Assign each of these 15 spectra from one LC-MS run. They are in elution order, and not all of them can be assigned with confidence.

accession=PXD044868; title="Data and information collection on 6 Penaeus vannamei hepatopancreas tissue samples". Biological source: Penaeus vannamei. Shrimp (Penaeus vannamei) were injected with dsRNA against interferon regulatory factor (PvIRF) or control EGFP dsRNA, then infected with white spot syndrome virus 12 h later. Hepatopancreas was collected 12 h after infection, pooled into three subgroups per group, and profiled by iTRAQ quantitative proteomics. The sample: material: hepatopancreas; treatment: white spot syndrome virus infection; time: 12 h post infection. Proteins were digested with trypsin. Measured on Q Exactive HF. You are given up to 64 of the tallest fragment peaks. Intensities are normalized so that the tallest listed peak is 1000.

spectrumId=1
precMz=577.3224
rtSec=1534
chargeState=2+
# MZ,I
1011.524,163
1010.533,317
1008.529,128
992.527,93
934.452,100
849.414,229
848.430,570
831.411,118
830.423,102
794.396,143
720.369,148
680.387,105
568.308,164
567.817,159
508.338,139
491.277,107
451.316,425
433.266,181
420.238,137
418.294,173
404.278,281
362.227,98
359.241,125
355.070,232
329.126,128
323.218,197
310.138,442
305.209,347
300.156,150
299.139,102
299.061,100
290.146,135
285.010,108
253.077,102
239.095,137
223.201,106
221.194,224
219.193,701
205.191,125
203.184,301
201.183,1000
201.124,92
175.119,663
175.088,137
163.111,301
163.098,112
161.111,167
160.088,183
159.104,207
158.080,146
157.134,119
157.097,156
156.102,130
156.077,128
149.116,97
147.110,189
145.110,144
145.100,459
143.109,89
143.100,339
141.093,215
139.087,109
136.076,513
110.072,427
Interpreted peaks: nothing assigned
Leading candidate: unidentified

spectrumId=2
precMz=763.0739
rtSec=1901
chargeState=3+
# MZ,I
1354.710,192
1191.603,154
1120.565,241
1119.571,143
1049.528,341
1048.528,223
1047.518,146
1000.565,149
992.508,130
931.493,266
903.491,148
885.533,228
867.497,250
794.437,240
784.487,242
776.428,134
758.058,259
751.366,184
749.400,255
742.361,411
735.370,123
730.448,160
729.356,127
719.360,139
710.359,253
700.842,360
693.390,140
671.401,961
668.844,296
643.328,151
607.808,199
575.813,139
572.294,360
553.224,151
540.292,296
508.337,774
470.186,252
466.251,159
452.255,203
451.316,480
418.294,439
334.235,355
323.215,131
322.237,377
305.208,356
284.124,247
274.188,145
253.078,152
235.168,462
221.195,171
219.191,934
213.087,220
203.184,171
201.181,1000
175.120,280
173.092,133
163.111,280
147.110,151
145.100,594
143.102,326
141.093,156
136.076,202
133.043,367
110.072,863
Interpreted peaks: 451.32 (y1 +K[iTRAQ8plex]) | 508.34 (y2 +G) | 671.40 (y3 +Y) | 784.49 (y4 +I) | 885.53 (y5 +T) | 1000.57 (y6 +D) | 1354.71 (y10) | 418.29 (b1 +[iTRAQ8plex]-L) | 693.39 (b3 +M[Oxidation]Q) | 794.44 (b4 +T) | 931.49 (b5 +H) | 466.25 (b5++) | 572.29 (b7++ +PD) | 607.81 (b8++ +A) | 643.33 (b9++ +A) | 700.84 (b10++ +D) | 751.37 (b11++ +T) | 776.43 (b4-H2O) | 867.50 (b5-CH4SO) | 742.36 (b11-H2O++) | 213.09 (int. PD) | 284.12 (int. PDA) | 470.19 (int. PDAAD) | 110.07 (imm. H) | 136.08 (imm. Y)
Leading candidate: [iTRAQ8plex]-LM[Oxidation]QTHPDAADTIYGK[iTRAQ8plex] picked at isotope +2
Estimated probability: 0.99
Modified residues: an iTRAQ 8-plex tag on the N-terminus, oxidation on M2 and an iTRAQ 8-plex tag on K15 | Elemental formula: C86[13C]14H161N25[15N]2O31S | Backbone bonds with an ion: 12 of 14 | Order not fixed by the main ion series: M2-Q3, P6-D7

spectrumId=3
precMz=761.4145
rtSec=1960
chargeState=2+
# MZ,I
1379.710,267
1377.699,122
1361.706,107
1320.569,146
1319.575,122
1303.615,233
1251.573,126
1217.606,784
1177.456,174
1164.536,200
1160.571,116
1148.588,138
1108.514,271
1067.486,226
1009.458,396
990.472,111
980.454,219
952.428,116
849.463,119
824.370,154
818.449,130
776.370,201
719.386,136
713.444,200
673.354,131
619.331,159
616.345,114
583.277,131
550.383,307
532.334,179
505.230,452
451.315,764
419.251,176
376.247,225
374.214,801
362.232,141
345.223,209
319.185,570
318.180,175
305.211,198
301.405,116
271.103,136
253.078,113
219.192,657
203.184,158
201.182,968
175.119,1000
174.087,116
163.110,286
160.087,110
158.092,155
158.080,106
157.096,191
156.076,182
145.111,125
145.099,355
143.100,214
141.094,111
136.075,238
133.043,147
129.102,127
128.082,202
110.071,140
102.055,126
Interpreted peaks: 175.12 (y1 +R) | 374.21 (y3 +QA) | 673.35 (y6 +IAD) | 990.47 (y9 +STE) | 1160.57 (y11 +GL) | 362.23 (b1 +[iTRAQ8plex]-G) | 419.25 (b2 +G) | 532.33 (b3 +L) | 849.46 (b6 +STE) | 1148.59 (b9 +IAD) | 158.09 (y1-NH3) | 102.06 (imm. E) | 305.21 (cleaved tag)
Leading candidate: [iTRAQ8plex]-GGLSTEIADQAR
Estimated probability: 0.99
Modified residues: an iTRAQ 8-plex tag on the N-terminus | Elemental formula: C56[13C]7H108N19[15N]O23 | Backbone bonds with an ion: 6 of 11 | Order not fixed by the main ion series: S4-E6, I7-D9, Q10-A11

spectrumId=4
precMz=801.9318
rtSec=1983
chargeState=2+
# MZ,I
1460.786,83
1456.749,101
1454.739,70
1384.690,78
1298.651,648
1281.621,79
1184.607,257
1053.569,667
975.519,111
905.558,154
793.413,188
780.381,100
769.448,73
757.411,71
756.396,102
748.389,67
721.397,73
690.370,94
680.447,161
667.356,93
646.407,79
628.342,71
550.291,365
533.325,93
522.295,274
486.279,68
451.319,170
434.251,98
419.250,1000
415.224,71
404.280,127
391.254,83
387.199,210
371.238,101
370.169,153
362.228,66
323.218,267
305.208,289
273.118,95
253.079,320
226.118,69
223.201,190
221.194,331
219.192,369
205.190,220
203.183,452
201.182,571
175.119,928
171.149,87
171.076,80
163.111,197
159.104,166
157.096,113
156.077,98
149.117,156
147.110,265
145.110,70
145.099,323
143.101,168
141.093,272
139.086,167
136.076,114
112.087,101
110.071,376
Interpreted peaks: 175.12 (y1 +R) | 387.20 (y3 +PD) | 628.34 (y5 +IQ) | 756.40 (y6 +Q) | 1053.57 (y9 +PTV) | 1184.61 (y10 +M) | 419.25 (b1 +[iTRAQ8plex]-N) | 550.29 (b2 +M) | 748.39 (b4 +PT) | 975.52 (b6 +VQ) | 273.12 (y2-NH3) | 370.17 (y3-NH3) | 391.25 (a1) | 522.30 (a2) | 793.41 (precursor-NH3++) | 112.09 (imm. R-NH3)
Leading candidate: [iTRAQ8plex]-NMPTVQIQPDR
Estimated probability: 0.99
Modified residues: an iTRAQ 8-plex tag on the N-terminus | Elemental formula: C61[13C]7H115N20[15N]O21S | Backbone bonds with an ion: 7 of 10 | Order not fixed by the main ion series: P3-T4, I7-Q8, P9-D10

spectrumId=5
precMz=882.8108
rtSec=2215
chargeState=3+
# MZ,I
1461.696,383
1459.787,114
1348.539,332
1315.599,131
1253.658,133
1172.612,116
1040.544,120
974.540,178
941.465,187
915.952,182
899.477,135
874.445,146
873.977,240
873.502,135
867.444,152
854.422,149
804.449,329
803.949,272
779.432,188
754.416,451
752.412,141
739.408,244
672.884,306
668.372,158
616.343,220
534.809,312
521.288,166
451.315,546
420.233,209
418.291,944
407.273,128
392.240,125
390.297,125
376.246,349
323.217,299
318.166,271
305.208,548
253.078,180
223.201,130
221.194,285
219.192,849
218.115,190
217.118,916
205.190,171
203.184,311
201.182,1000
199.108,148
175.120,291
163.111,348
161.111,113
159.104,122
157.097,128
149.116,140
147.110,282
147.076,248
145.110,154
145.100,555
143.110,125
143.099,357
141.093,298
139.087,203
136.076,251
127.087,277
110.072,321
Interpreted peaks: 451.32 (y1 +K[iTRAQ8plex]) | 668.37 (y3 +GC[Carbamidomethyl]) | 739.41 (y4 +A) | 941.47 (y6 +SN[Deamidated]) | 1040.54 (y7 +V) | 521.29 (b2 +[iTRAQ8plex]-TD) | 534.81 (b4++ +K[iTRAQ8plex]D) | 616.34 (b5++ +Y) | 672.88 (b6++ +L) | 754.42 (b7++ +Y) | 803.95 (b8++ +V) | 136.08 (imm. Y) | 804.45 (b8++ isotope)
Leading candidate: [iTRAQ8plex]-TDK[iTRAQ8plex]DYLYVVSN[Deamidated]AGC[Carbamidomethyl]K[iTRAQ8plex]
Estimated probability: 0.98
Modified residues: an iTRAQ 8-plex tag on the N-terminus, an iTRAQ 8-plex tag on K3, deamidation on N11, carbamidomethylation on C14 and an iTRAQ 8-plex tag on K15 | Elemental formula: C96[13C]21H188N27[15N]3O36S | Backbone bonds with an ion: 10 of 14 | Order not fixed by the main ion series: T1-D2, K3-D4, S10-N11, G13-C14

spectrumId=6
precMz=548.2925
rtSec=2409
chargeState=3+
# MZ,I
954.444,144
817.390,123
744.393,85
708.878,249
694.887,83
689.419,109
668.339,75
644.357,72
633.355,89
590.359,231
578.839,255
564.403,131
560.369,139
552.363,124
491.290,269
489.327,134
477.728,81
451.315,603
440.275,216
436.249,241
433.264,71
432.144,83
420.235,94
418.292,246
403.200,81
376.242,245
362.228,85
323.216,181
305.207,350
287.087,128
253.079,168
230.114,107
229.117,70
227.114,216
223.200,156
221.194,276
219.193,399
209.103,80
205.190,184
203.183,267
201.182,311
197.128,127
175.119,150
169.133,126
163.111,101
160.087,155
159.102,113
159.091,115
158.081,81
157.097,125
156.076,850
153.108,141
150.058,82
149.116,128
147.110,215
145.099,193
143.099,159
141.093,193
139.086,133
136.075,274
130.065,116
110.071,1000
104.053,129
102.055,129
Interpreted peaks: 150.06 (y1 +M) | 817.39 (y7) | 954.44 (y8 +H) | 477.73 (y8++) | 491.29 (b1 +[iTRAQ8plex]-W) | 590.36 (b2 +V) | 633.36 (b8++) | 102.06 (imm. E) | 104.05 (imm. M) | 110.07 (imm. H) | 159.09 (imm. W)
Leading candidate: [iTRAQ8plex]-WVVHGRPEIDM
Estimated probability: 0.80

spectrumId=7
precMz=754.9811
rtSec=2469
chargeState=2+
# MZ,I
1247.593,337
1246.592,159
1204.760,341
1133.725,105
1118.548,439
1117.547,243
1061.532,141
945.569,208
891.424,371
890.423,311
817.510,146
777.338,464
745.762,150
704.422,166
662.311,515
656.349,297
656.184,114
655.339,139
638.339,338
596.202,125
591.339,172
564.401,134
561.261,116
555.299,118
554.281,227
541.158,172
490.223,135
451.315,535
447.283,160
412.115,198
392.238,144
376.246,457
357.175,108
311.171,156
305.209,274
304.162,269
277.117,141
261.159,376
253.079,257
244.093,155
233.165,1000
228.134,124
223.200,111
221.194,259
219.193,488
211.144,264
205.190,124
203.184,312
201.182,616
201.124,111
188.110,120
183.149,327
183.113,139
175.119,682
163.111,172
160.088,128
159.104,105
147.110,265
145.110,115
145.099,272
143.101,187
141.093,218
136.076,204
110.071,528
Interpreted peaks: 451.32 (y1 +K[iTRAQ8plex]) | 564.40 (y2 +L) | 1133.73 (y8) | 376.25 (b1 +[iTRAQ8plex]-A) | 447.28 (b2 +A) | 591.34 (b4 +GS) | 704.42 (b5 +I) | 817.51 (b6 +L) | 945.57 (b7 +Q) | 305.21 (cleaved tag)
Leading candidate: [iTRAQ8plex]-AAGSILQLK[iTRAQ8plex]
Estimated probability: 0.90
Modified residues: an iTRAQ 8-plex tag on the N-terminus and an iTRAQ 8-plex tag on K9 | Elemental formula: C54[13C]14H121N17[15N]2O18 | Backbone bonds with an ion: 7 of 8 | Order not fixed by the main ion series: G3-S4

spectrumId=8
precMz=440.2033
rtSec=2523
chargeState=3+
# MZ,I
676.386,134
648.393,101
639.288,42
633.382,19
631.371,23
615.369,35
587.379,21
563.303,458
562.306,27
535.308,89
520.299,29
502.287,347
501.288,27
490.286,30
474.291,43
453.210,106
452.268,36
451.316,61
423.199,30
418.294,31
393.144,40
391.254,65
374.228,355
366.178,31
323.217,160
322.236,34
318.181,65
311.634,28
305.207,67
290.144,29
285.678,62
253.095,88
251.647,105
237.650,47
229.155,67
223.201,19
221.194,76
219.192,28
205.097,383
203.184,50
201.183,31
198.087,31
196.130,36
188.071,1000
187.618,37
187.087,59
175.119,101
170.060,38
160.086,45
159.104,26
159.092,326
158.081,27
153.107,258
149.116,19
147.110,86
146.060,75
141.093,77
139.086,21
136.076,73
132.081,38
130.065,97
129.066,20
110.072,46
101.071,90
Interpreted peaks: 175.12 (y1 +R) | 290.14 (y2 +D) | 453.21 (y3 +Y) | 639.29 (y4 +W) | 253.10 (b2 +DH) | 366.18 (b3 +I) | 423.20 (b4 +G) | 311.63 (y4-NH3++) | 110.07 (imm. H) | 136.08 (imm. Y) | 159.09 (imm. W)
Leading candidate: DHIGWAWYDR
Estimated probability: 0.75

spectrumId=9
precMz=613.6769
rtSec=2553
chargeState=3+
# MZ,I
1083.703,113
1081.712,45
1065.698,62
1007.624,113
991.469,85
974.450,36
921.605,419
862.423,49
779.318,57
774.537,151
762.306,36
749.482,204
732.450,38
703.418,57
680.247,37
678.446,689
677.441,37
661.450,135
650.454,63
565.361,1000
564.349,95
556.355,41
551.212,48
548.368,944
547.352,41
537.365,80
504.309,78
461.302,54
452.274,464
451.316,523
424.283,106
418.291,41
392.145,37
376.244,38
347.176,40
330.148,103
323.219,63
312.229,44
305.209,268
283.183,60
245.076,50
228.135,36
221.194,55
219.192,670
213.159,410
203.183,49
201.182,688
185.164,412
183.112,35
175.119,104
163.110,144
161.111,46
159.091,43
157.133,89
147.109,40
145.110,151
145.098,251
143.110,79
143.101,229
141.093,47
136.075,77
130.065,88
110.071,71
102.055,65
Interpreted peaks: 451.32 (y1 +K[iTRAQ8plex]) | 565.36 (y2 +N) | 283.18 (y2++) | 678.45 (y3 +L) | 749.48 (y4 +A) | 213.16 (b2 +VL) | 312.23 (b3 +V) | 862.42 (b8) | 991.47 (b9 +E) | 547.35 (y2-H2O) | 732.45 (y4-NH3) | 974.45 (b9-NH3) | 185.16 (a2) | 392.15 (int. FDE) | 102.06 (imm. E)
Leading candidate: VLVSSNFDEVALNK[iTRAQ8plex]
Estimated probability: 0.99
Modified residues: an iTRAQ 8-plex tag on K14 | Elemental formula: C75[13C]7H135N20[15N]O26 | Backbone bonds with an ion: 8 of 13 | Order not fixed by the main ion series: V1-L2, S4-D8

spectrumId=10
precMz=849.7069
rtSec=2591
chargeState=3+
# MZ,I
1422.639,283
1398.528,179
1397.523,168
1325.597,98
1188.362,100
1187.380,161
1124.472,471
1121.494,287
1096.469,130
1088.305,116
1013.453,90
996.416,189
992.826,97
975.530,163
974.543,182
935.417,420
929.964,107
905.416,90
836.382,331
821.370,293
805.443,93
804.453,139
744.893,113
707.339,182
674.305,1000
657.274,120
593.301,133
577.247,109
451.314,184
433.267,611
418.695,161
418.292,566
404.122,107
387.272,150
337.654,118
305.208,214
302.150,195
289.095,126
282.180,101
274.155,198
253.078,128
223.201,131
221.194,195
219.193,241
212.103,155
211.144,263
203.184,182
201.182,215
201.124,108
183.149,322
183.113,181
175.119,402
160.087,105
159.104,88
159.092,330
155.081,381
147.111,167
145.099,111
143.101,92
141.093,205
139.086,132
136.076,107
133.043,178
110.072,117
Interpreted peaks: 175.12 (y1 +R) | 577.25 (y4 +NC[Carbamidomethyl]Q) | 674.31 (y5 +P) | 337.65 (y5++) | 821.37 (y6 +F) | 935.42 (y7 +N) | 1121.49 (y8 +W) | 1325.60 (y10 +GF) | 1422.64 (y11 +P) | 433.27 (b1 +[iTRAQ8plex]-Q) | 593.30 (b2 +C[Carbamidomethyl]) | 707.34 (b3 +N) | 836.38 (b4 +E) | 996.42 (b5 +C[Carbamidomethyl]) | 1124.47 (b6 +Q) | 657.27 (y5-NH3) | 155.08 (int. PG) | 212.10 (int. PN) | 289.10 (int. C[Carbamidomethyl]Q) | 302.15 (int. PGF) | 404.12 (int. C[Carbamidomethyl]NE) | 133.04 (imm. C(cam)) | 159.09 (imm. W)
Leading candidate: [iTRAQ8plex]-QC[Carbamidomethyl]NEC[Carbamidomethyl]QPGFWNFPNC[Carbamidomethyl]QR picked at isotope +1
Estimated probability: 0.99
Modified residues: an iTRAQ 8-plex tag on the N-terminus, carbamidomethylation on C2, carbamidomethylation on C5 and carbamidomethylation on C15 | Elemental formula: C101[13C]7H156N33[15N]O32S3 | Backbone bonds with an ion: 13 of 16 | Order not fixed by the main ion series: G8-F9, N14-Q16

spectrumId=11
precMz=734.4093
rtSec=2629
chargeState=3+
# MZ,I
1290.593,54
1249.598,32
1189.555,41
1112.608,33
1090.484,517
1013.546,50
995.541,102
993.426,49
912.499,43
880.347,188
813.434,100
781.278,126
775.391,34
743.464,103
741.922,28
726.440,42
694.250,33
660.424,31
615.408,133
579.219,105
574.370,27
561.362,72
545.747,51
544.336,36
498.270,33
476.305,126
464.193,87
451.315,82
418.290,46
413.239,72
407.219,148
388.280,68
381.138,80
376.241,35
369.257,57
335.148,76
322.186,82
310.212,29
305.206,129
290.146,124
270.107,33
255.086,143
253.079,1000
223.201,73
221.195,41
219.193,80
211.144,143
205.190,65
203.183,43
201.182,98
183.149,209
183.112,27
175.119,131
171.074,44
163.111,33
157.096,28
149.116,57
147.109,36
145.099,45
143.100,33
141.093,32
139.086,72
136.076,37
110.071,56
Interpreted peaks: 175.12 (y1 +R) | 290.15 (y2 +D) | 775.39 (y7) | 1249.60 (y11) | 369.26 (b1++ +[iTRAQ8plex]-K[iTRAQ8plex]) | 476.31 (b3++ +VD) | 741.92 (b8++) | 1013.55 (b13++) | 574.37 (b5-H2O++)
Leading candidate: [iTRAQ8plex]-K[iTRAQ8plex]VDLTMEGLSLDDR picked at isotope +1
Estimated probability: 0.70

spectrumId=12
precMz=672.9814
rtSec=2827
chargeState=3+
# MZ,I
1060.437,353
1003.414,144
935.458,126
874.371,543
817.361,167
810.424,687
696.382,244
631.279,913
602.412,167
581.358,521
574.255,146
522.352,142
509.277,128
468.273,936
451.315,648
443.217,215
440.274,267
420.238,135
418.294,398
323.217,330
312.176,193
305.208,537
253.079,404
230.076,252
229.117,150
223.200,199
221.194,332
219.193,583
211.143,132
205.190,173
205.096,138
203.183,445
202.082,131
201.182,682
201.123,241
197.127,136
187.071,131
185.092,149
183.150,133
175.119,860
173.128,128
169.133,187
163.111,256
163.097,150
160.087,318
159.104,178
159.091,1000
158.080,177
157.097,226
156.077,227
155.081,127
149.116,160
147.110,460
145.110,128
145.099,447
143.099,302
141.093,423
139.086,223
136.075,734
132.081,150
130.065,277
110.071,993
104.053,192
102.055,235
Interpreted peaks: 175.12 (y1 +R) | 312.18 (y2 +H) | 443.22 (y3 +M) | 574.26 (y4 +M) | 631.28 (y5 +G) | 817.36 (y6 +W) | 874.37 (y7 +G) | 1003.41 (y8 +E) | 1060.44 (y9 +G) | 468.27 (b1 +[iTRAQ8plex]-Y) | 581.36 (b2 +L) | 696.38 (b3 +N[Deamidated]) | 810.42 (b4 +N) | 440.27 (a1) | 187.07 (int. GE) | 201.12 (int. LN[Deamidated]-CO) | 202.08 (int. N[Deamidated]N-CO) | 205.10 (int. FG) | 229.12 (int. LN[Deamidated]) | 230.08 (int. N[Deamidated]N) | 102.06 (imm. E) | 104.05 (imm. M) | 110.07 (imm. H) | 136.08 (imm. Y) | 159.09 (imm. W) | 305.21 (cleaved tag)
Leading candidate: [iTRAQ8plex]-YLN[Deamidated]NFGEGWGMMHR
Estimated probability: 0.95
Modified residues: an iTRAQ 8-plex tag on the N-terminus and deamidation on N3 | Elemental formula: C83[13C]7H129N24[15N]O24S2 | Backbone bonds with an ion: 13 of 13 | Order not fixed by the main ion series: none

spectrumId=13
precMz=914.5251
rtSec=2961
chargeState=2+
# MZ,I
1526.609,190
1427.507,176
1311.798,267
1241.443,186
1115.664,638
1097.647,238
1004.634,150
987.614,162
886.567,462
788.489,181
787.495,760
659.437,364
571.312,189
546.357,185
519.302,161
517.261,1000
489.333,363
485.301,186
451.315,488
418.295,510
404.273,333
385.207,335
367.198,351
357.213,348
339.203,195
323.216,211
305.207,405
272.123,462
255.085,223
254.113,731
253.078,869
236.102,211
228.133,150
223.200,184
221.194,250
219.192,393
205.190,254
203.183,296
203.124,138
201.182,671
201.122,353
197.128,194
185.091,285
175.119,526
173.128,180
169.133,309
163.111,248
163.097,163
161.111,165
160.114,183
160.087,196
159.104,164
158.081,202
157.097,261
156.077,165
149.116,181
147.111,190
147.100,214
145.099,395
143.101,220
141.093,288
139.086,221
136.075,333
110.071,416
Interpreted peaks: 517.26 (y6) | 418.30 (b1 +[iTRAQ8plex]-L) | 489.33 (b2 +A) | 546.36 (b3 +G) | 659.44 (b4 +L) | 787.50 (b5 +Q) | 886.57 (b6 +V) | 987.61 (b7 +T) | 1115.66 (b8 +Q) | 1311.80 (b10 +PV) | 228.13 (y3-H2O) | 1097.65 (b8-H2O) | 254.11 (int. PSS-H2O) | 272.12 (int. PSS) | 385.21 (int. PSSI)
Leading candidate: [iTRAQ8plex]-LAGLQVTQPVPSSIGG
Estimated probability: 0.99
Modified residues: an iTRAQ 8-plex tag on the N-terminus | Elemental formula: C74[13C]7H138N21[15N]O25 | Backbone bonds with an ion: 9 of 15 | Order not fixed by the main ion series: P9-V10, P11-G16

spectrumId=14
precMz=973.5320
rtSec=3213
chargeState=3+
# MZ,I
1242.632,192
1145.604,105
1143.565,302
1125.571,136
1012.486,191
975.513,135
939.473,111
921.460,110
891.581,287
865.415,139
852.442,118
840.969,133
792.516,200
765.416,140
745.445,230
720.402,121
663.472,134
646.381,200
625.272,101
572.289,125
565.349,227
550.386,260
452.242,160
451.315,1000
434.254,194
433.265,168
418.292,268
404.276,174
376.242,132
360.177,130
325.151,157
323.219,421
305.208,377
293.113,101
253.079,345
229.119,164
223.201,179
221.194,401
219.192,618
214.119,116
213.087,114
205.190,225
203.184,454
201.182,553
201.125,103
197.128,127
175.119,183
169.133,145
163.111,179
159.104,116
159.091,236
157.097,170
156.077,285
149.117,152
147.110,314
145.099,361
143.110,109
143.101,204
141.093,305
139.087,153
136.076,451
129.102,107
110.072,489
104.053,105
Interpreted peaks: 451.32 (y1 +K[iTRAQ8plex]) | 550.39 (y2 +V) | 663.47 (y3 +L) | 792.52 (y4 +E) | 891.58 (y5 +V) | 452.24 (b1 +[iTRAQ8plex]-M[Oxidation]) | 765.42 (b4 +IEA) | 852.44 (b5 +S) | 939.47 (b6 +S) | 1143.57 (b8 +FG) | 1242.63 (b9 +V) | 921.46 (b6-H2O) | 104.05 (imm. M)
Leading candidate: [iTRAQ8plex]-M[Oxidation]IEASSFGVLDANSANVVELVK[iTRAQ8plex] picked at isotope +1
Estimated probability: 0.90
Close rivals: [iTRAQ8plex]-M[Oxidation]IEASSFGVLDAN[Deamidated]SANVVELVK[iTRAQ8plex] (prob. 0.05)
The 1 Da shift has two readings: isotope or deamidation.
Modified residues: an iTRAQ 8-plex tag on the N-terminus, oxidation on M1 and an iTRAQ 8-plex tag on K22 | Elemental formula: C114[13C]14H213N31[15N]2O41S | Backbone bonds with an ion: 11 of 21 | Order not fixed by the main ion series: I2-A4, F7-G8, L10-V17

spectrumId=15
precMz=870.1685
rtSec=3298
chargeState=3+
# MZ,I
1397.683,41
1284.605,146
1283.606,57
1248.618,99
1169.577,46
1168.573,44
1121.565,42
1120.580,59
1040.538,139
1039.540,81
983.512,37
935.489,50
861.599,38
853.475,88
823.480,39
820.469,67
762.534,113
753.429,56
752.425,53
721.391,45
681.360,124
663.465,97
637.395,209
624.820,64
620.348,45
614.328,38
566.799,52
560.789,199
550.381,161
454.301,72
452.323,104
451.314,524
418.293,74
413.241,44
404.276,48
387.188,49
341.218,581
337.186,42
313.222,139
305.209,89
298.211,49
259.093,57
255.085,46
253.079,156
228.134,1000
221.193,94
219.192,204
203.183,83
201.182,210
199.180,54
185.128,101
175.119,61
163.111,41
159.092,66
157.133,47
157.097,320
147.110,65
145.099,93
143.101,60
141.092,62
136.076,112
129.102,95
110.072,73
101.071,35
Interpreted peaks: 451.31 (y1 +K[iTRAQ8plex]) | 550.38 (y2 +V) | 663.47 (y3 +L) | 762.53 (y4 +V) | 861.60 (y5 +V) | 620.35 (b3 +[iTRAQ8plex]-SDL) | 721.39 (b4 +T) | 820.47 (b5 +V) | 935.49 (b6 +D) | 1120.58 (b8 +NA) | 1248.62 (b9 +Q) | 101.07 (imm. Q) | 305.21 (cleaved tag)
Leading candidate: [iTRAQ8plex]-SDLTVDNAQIASDLVVLVK[iTRAQ8plex]
Estimated probability: 0.99
Modified residues: an iTRAQ 8-plex tag on the N-terminus and an iTRAQ 8-plex tag on K19 | Elemental formula: C101[13C]14H198N28[15N]2O37 | Backbone bonds with an ion: 11 of 18 | Order not fixed by the main ion series: S1-L3, N7-A8, I10-L14